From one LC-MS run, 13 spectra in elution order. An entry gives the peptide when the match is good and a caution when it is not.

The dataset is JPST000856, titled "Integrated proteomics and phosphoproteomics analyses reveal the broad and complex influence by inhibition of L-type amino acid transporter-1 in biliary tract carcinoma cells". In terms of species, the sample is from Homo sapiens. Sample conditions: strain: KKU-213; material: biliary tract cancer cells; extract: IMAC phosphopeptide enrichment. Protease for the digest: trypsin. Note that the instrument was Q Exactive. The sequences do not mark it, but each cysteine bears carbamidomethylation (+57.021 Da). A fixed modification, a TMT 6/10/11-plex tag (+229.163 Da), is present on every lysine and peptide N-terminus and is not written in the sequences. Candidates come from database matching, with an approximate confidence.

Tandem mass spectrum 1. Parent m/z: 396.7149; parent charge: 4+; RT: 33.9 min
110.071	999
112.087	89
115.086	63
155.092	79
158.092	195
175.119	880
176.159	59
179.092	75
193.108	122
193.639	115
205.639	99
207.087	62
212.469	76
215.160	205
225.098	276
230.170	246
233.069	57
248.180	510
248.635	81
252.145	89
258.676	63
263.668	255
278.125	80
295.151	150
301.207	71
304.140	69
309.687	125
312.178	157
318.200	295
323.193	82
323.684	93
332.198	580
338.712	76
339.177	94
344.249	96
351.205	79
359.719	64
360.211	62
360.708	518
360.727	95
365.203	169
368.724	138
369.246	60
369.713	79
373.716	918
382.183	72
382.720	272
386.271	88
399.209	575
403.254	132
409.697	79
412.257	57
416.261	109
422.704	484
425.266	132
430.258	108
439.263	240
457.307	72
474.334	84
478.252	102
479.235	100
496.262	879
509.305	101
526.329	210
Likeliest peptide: RAS[+79.9663]HTLLPSHR
ID confidence: 98%
Fragment matches: [(110.07, "imm. H"), (175.12, "y1"), (496.26, "y4"), (332.20, "b4-98^2"), (399.21, "y3"), (422.70, "b5-18^2"), (225.10, "int. SH"), (382.72, "b5-98^2"), (263.67, "b3-98^2"), (230.17, "cleaved tag"), (439.26, "b6-98^2"), (526.33, "b3-98"), (158.09, "y1-17"), (312.18, "y2"), (295.15, "y2-17"), (193.64, "b1^2"), (478.25, "y4-18"), (479.24, "y4-17"), (112.09, "imm. R-17"), (386.27, "b1"), (248.64, "y4^2"), (457.31, "b2"), (382.18, "y3-17"), (304.14, "b3-17^2"), (207.09, "int. SH-18")]

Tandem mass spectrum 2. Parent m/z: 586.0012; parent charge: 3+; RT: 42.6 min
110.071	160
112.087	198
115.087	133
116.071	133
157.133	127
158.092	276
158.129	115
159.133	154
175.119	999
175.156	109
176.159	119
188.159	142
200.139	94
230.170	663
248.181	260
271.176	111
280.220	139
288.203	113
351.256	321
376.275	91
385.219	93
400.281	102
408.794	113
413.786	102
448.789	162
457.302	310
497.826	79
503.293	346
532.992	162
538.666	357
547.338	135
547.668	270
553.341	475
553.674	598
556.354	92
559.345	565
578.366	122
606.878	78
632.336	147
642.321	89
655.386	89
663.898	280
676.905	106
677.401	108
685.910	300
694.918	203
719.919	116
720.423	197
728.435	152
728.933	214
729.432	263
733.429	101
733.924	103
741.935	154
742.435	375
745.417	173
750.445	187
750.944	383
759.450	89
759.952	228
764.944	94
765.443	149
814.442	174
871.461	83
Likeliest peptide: KRT[+79.9663]SIETNIR
ID confidence: 50%
Other possibilities: KRTS[+79.9663]IETNIR 45%
Localization is not certain.
Fragment matches, taking the likeliest candidate: [(175.12, "y1"), (230.17, "cleaved tag"), (553.67, "p-98^3+i"), (553.34, "p-98^3"), (503.29, "y4"), (457.30, "b4-98^2"), (685.91, "b8-98^2"), (158.09, "y1-17"), (112.09, "imm. R-17"), (814.44, "y7-18"), (745.42, "y6"), (632.34, "y5"), (578.37, "b6-98^2"), (288.20, "y2"), (271.18, "y2-17"), (413.79, "b3-98^2"), (385.22, "y3-17")]

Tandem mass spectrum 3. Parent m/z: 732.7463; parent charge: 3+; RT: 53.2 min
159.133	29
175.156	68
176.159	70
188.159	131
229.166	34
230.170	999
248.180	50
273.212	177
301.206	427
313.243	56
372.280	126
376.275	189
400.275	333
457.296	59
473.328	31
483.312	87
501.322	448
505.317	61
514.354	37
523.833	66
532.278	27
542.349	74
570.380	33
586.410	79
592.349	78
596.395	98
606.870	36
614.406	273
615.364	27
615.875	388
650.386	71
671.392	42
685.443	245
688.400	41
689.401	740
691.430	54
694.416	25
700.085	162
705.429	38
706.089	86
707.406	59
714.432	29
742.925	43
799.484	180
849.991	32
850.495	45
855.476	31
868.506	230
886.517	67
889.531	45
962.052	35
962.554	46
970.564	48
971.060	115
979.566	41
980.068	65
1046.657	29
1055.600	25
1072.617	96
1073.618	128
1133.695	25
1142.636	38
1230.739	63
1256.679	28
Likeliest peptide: AVTIANS[+79.9663]PSKPSEK
ID confidence: 98%
Fragment matches: [(230.17, "cleaved tag"), (689.40, "y4"), (501.32, "b3"), (301.21, "b1"), (615.88, "y7^2"), (400.28, "b2"), (614.41, "b4"), (685.44, "b5"), (868.51, "b7-98"), (376.28, "y1"), (799.48, "b6"), (273.21, "a1"), (700.09, "p-98^3"), (372.28, "a2"), (596.40, "b4-18"), (483.31, "b3-18"), (586.41, "a4"), (592.35, "y3"), (542.35, "int. PSK"), (650.39, "y8-98^2"), (523.83, "y5^2"), (1230.74, "y7"), (505.32, "y2"), (707.41, "y9-98^2"), (850.50, "y12-98^2+i"), (742.93, "y10-98^2"), (671.39, "y4-18"), (705.43, "b10-98^2"), (606.87, "y7-18^2"), (849.99, "y12-98^2"), (473.33, "a3"), (855.48, "int. PSKPSE"), (1046.66, "y5"), (1133.70, "y6")]

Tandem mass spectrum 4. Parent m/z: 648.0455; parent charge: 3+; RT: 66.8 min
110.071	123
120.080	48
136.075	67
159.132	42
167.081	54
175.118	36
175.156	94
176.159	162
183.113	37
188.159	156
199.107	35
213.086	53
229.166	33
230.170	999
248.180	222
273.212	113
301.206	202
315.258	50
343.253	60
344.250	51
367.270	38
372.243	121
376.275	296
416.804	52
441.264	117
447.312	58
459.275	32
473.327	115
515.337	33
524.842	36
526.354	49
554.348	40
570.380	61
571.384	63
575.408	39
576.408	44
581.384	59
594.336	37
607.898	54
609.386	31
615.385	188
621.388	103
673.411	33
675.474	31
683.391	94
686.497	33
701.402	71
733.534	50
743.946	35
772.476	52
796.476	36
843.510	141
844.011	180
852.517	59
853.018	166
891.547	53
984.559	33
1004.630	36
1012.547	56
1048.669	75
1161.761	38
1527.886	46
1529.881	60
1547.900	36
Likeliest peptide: AAS[+79.9663]LELSEVKK
ID confidence: 99%
Fragment matches: [(230.17, "cleaved tag"), (376.28, "y1"), (301.21, "b1"), (615.39, "p-98^3"), (372.24, "b2"), (441.26, "b3-98"), (273.21, "a1"), (683.39, "b5-98"), (1048.67, "y5"), (581.38, "y6^2"), (1012.55, "b8-98"), (772.48, "y10-98^2"), (416.80, "y3^2"), (344.25, "a2"), (733.53, "y2"), (554.35, "b4-98"), (1161.76, "y6"), (367.27, "y2^2"), (524.84, "y5^2"), (796.48, "b6-98"), (673.41, "int. SEVK")]

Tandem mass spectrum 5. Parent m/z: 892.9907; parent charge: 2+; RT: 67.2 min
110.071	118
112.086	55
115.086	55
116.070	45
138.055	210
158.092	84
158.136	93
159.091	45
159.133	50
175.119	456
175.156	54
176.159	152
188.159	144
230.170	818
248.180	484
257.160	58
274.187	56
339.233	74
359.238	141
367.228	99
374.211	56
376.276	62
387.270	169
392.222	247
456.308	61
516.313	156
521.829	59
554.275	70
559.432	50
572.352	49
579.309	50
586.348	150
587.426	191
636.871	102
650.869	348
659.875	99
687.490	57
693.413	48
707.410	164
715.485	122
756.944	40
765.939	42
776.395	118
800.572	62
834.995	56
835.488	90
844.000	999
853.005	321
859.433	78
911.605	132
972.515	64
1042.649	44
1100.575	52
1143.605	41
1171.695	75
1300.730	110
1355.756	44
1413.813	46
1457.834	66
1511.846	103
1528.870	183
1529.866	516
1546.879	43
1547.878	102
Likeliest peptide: KQIT[+79.9663]MEELVR
ID confidence: 99%
Fragment matches: [(844.00, "p-98^2"), (230.17, "cleaved tag"), (175.12, "y1"), (650.87, "b7-98^2"), (587.43, "b1"), (387.27, "y3"), (707.41, "b8-98^2"), (516.31, "y4"), (586.35, "b6-98^2"), (911.61, "b4-98"), (715.49, "b2"), (776.40, "y6"), (1300.73, "b7-98"), (158.09, "y1-17"), (859.43, "y7-98"), (1171.70, "b6-98"), (972.52, "y8-98"), (800.57, "a3"), (521.83, "b5-98^2"), (257.16, "y2-17"), (687.49, "a2"), (274.19, "y2"), (112.09, "imm. R-17"), (1100.58, "y9-98"), (559.43, "a1"), (1413.81, "b8-98"), (1042.65, "b5-98"), (756.94, "b9-98^2")]

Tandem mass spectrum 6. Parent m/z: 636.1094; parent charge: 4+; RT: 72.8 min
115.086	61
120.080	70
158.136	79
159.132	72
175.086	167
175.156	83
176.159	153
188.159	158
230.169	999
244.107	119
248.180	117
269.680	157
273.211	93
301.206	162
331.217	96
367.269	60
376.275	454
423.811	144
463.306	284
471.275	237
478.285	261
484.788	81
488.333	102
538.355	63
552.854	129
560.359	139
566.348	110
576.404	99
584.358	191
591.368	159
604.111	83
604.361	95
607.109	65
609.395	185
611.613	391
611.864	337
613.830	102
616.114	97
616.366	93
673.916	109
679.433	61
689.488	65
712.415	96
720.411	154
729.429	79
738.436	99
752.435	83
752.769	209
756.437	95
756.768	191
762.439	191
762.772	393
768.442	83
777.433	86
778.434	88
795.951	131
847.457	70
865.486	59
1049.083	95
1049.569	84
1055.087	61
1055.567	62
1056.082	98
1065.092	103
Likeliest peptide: AST[+79.9663]LLRDEELEEIKK
ID confidence: 50%
Other possibilities: AS[+79.9663]TLLRDEELEEIKK 50%
Localization is not certain.
Fragment matches, taking the likeliest candidate: [(230.17, "cleaved tag"), (376.28, "y1"), (611.61, "p-98^4"), (611.86, "p-98^4+i"), (471.28, "b3-98"), (584.36, "b4-98"), (609.40, "y6^2"), (301.21, "b1"), (423.81, "y3^2"), (795.95, "y9^2"), (552.85, "y5^2"), (673.92, "y7^2"), (488.33, "y4^2"), (613.83, "b9-98^2"), (738.44, "y8^2"), (273.21, "a1"), (484.79, "b7-98^2"), (729.43, "y8-18^2"), (367.27, "y2^2"), (865.49, "y10-17^2")]

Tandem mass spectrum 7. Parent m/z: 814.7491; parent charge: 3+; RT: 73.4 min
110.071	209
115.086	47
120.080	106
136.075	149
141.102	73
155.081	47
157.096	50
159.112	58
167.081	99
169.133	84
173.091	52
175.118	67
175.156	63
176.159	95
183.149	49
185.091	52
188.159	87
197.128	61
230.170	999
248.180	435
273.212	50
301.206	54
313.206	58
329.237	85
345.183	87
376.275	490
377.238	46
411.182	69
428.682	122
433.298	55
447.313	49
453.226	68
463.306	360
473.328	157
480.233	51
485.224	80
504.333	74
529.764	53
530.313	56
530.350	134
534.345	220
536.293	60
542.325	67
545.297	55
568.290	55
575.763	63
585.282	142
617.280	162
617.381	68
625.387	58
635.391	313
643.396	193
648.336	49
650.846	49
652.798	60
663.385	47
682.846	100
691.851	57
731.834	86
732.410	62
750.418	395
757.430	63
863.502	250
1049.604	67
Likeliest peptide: RSS[+79.9663]M[+15.9949]SLYTAASVIDTASK
ID confidence: 45%
Other possibilities: RS[+79.9663]SM[+15.9949]SLYTAASVIDTASK 40%; RSSM[+15.9949]S[+79.9663]LYTAASVIDTASK 10%
Localization is not certain.
Fragment matches, taking the likeliest candidate: [(230.17, "cleaved tag"), (376.28, "y1"), (750.42, "y5"), (463.31, "y2"), (635.39, "y4"), (863.50, "y6"), (534.35, "y3"), (617.28, "b8-18^2"), (136.08, "imm. Y"), (428.68, "b5-18^2"), (345.18, "b4-98^2"), (731.83, "b11-18^2"), (485.22, "b6-18^2"), (617.38, "y4-18"), (542.33, "b3-98"), (1049.60, "y8"), (575.76, "b7^2"), (732.41, "y5-18"), (652.80, "b9-18^2"), (691.85, "b11-98^2"), (173.09, "int. TA"), (648.34, "b10-98^2"), (155.08, "int. TA-18")]

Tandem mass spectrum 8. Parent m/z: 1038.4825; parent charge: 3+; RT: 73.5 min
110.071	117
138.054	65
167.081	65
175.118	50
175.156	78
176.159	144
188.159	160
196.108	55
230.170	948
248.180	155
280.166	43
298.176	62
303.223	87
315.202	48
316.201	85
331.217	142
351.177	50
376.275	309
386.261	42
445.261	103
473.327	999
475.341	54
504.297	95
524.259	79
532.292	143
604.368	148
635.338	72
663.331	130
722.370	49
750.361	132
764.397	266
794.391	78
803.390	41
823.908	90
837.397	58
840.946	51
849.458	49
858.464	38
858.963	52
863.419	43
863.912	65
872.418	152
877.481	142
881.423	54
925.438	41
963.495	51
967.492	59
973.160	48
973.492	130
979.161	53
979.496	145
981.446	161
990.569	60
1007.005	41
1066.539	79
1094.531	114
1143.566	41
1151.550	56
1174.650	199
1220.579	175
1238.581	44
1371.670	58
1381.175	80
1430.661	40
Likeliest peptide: TNSMSSSGLGS[+79.9663]PNRSS[+79.9663]PSIICMPK
ID confidence: 70%
Other possibilities: TNSMSSSGLGS[+79.9663]PNRS[+79.9663]SPSIICMPK 10%; TNSMSSSGLGSPNRS[+79.9663]S[+79.9663]PSIICMPK 10%
Localization is not certain.
Fragment matches, taking the likeliest candidate: [(473.33, "y2"), (230.17, "cleaved tag"), (376.28, "y1"), (764.40, "y4"), (1174.65, "y8"), (1220.58, "b11-98"), (981.45, "b8"), (604.37, "y3"), (532.29, "b3"), (331.22, "b1"), (877.48, "y5"), (750.36, "b5"), (663.33, "b4"), (1094.53, "b9"), (445.26, "b2"), (504.30, "a3"), (303.22, "a1"), (1066.54, "a9"), (794.39, "b14-98^2"), (635.34, "a4"), (298.18, "int. PSI"), (990.57, "y6"), (837.40, "b6"), (1151.55, "b10"), (722.37, "a5"), (849.46, "y13-98^2"), (280.17, "int. PSI-18")]

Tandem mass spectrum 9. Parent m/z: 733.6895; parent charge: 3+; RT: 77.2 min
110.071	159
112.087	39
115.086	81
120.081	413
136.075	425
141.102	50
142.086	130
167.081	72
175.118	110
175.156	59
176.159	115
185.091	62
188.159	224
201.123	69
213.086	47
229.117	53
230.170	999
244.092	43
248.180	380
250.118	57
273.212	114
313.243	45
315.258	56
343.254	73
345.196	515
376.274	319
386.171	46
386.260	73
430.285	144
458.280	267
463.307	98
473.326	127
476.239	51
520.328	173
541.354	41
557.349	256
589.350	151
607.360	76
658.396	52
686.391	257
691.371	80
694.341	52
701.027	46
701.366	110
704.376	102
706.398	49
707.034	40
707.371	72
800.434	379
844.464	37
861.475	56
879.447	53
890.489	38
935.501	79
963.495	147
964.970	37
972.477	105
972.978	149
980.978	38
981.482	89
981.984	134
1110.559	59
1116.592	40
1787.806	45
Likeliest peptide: DIVENYFMRDS[+79.9663]GSK
ID confidence: 99%
Fragment matches: [(230.17, "cleaved tag"), (345.20, "b1"), (136.08, "imm. Y"), (120.08, "imm. F"), (800.43, "b5"), (376.27, "y1"), (458.28, "b2"), (686.39, "b4"), (557.35, "b3"), (520.33, "y3"), (589.35, "y4-98"), (963.50, "b6"), (430.29, "a2"), (701.37, "p-98^3+i"), (704.38, "y5-98"), (463.31, "y2"), (935.50, "a6"), (201.12, "int. VE-28"), (1110.56, "b7"), (229.12, "int. VE"), (658.40, "a4"), (701.03, "p-98^3"), (244.09, "int. EN"), (112.09, "imm. R-17")]

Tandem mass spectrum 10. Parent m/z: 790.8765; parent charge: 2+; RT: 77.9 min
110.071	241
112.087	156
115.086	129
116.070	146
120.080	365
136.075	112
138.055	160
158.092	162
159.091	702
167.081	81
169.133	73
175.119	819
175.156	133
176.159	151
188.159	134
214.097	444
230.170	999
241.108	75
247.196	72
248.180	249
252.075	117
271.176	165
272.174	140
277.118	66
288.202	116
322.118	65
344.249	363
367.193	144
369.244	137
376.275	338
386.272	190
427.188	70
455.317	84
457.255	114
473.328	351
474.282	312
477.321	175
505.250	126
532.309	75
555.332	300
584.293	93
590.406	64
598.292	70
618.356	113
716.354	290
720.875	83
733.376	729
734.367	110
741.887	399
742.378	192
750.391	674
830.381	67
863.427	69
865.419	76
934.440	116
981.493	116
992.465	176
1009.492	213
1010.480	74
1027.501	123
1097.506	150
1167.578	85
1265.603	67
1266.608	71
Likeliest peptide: RYS[+79.9663]DFEWLR
ID confidence: 99%
Fragment matches: [(230.17, "cleaved tag"), (175.12, "y1"), (733.38, "b4-98"), (159.09, "imm. W"), (750.39, "y5"), (741.89, "p-98^2"), (120.08, "imm. F"), (474.28, "y3"), (1009.49, "b6-98"), (386.27, "b1"), (271.18, "y2-17"), (158.09, "y1-17"), (112.09, "imm. R-17"), (1097.51, "y8-98"), (367.19, "b4-98^2"), (505.25, "b6-98^2"), (288.20, "y2"), (934.44, "y7-98"), (457.26, "y3-17"), (618.36, "b3-98"), (136.08, "imm. Y"), (865.42, "y6"), (532.31, "b2-17"), (598.29, "b7-98^2"), (277.12, "int. FE")]

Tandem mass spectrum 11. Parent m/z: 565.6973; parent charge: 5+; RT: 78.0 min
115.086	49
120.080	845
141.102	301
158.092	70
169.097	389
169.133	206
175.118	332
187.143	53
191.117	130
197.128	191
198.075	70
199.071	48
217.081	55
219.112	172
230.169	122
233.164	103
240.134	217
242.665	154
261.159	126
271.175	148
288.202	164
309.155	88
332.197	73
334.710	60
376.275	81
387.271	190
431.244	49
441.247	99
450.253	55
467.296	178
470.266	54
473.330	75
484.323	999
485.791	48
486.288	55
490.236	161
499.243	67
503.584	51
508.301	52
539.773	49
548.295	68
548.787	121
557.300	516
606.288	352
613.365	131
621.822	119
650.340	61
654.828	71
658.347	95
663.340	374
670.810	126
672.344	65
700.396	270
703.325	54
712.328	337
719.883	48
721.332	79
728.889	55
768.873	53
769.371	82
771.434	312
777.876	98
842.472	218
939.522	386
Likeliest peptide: RRGS[+79.9663]SGSVDETLFALPAASEPVIR
ID confidence: 75%
Other possibilities: RRGSS[+79.9663]GSVDETLFALPAASEPVIR 15%; RRGSSGS[+79.9663]VDETLFALPAASEPVIR 10%
Localization is not certain.
Fragment matches, taking the likeliest candidate: [(484.32, "y4"), (120.08, "imm. F"), (557.30, "b9-98^2"), (169.10, "int. PA"), (939.52, "y9"), (606.29, "b9^2"), (712.33, "b11-18^2"), (175.12, "y1"), (771.43, "y7"), (141.10, "int. PA-28"), (700.40, "y6"), (842.47, "y8"), (240.13, "int. PAA"), (169.13, "int. PV-28"), (197.13, "int. PV"), (387.27, "y3"), (467.30, "y4-17"), (219.11, "int. FA"), (288.20, "y2"), (490.24, "b7-18^2"), (242.67, "y4^2"), (271.18, "y2-17"), (613.37, "y5"), (191.12, "int. FA-28"), (261.16, "int. LF"), (670.81, "b10^2"), (230.17, "cleaved tag"), (621.82, "b10-98^2"), (233.16, "int. LF-28"), (777.88, "b12^2"), (769.37, "b12-18^2+i"), (721.33, "b11^2"), (332.20, "int. LFA"), (158.09, "y1-17"), (499.24, "b7^2"), (672.34, "b11-98^2"), (334.71, "b4-98^2"), (450.25, "b7-98^2"), (728.89, "b12-98^2"), (217.08, "int. SE"), (470.27, "y9^2"), (768.87, "b12-18^2"), (539.77, "b8-18^2"), (199.07, "int. SE-18")]

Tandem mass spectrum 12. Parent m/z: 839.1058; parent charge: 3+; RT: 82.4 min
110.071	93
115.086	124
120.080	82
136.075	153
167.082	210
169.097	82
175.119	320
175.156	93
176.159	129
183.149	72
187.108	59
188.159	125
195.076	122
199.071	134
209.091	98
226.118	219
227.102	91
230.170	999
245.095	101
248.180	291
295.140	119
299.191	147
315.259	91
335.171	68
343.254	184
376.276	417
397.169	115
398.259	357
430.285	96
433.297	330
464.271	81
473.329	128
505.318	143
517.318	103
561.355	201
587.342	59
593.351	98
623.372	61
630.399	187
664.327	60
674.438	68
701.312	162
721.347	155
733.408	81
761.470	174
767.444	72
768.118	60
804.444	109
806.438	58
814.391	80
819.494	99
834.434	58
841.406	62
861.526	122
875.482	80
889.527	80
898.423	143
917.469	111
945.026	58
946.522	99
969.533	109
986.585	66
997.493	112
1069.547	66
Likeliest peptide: S[+79.9663]VPAGLT[+79.9663]LQSVSPQSLQGK
ID confidence: 70%
Other possibilities: S[+79.9663]VPAGLTLQSVS[+79.9663]PQSLQGK 20%; S[+79.9663]VPAGLTLQS[+79.9663]VSPQSLQGK 10%
Localization is not certain.
Fragment matches, taking the likeliest candidate: [(230.17, "cleaved tag"), (376.28, "y1"), (398.26, "b2-98"), (433.30, "y2"), (226.12, "int. PAG"), (561.36, "y3"), (761.47, "y5"), (721.35, "b5"), (397.17, "b1"), (917.47, "b7-98"), (889.53, "y6"), (674.44, "y4"), (986.59, "y7"), (623.37, "b5-98"), (664.33, "b4"), (834.43, "b6"), (806.44, "p-98^3")]

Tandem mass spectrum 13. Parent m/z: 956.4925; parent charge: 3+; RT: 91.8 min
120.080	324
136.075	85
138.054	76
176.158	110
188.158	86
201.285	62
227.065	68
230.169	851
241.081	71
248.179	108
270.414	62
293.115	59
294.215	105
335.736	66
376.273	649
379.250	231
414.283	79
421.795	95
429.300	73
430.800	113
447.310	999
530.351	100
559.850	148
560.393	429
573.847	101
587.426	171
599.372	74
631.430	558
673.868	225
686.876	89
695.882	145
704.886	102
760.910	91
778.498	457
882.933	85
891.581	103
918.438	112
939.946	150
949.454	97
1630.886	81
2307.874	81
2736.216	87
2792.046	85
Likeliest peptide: KT[+79.9663]SLFEEDEEDDLFAIAK
ID confidence: 65%
Other possibilities: KTS[+79.9663]LFEEDEEDDLFAIAK 35%
Localization is not certain.
Fragment matches, taking the likeliest candidate: [(447.31, "y2"), (230.17, "cleaved tag"), (376.27, "y1"), (631.43, "y4"), (778.50, "y5"), (560.39, "y3"), (120.08, "imm. F"), (379.25, "b3-98^2"), (587.43, "b1"), (939.95, "b12-98^2"), (695.88, "b8-98^2"), (294.22, "b1^2"), (891.58, "y6"), (573.85, "b6-98^2"), (429.30, "y2-18"), (335.74, "b2-98^2")]